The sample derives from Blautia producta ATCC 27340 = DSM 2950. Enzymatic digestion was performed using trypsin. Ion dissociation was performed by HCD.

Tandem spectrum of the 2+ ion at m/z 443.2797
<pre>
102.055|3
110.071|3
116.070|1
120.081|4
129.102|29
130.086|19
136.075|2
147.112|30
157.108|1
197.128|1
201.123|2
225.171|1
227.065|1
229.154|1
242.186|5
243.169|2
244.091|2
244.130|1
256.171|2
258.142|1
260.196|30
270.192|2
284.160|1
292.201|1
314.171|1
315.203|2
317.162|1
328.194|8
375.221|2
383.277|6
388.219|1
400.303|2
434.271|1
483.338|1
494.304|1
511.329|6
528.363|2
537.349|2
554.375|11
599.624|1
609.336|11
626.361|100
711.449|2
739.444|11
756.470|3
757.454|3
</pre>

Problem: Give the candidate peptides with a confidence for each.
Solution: RLLQDLK - 99%

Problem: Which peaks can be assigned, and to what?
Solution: 626.361 = b5; 147.112 = y1; 260.196 = y2; 129.102 = y1-H2O; 130.086 = y1-NH3; 739.444 = b6; 609.336 = b5-NH3; 383.277 = b3; 511.329 = b4; 242.186 = y2-H2O; 244.091 = int QD; 711.449 = a6; 270.192 = b2; 256.171 = b4^2+; 375.221 = y3; 243.169 = y2-NH3; 483.338 = a4; 434.271 = prec-H2O^2+; 494.304 = b4-NH3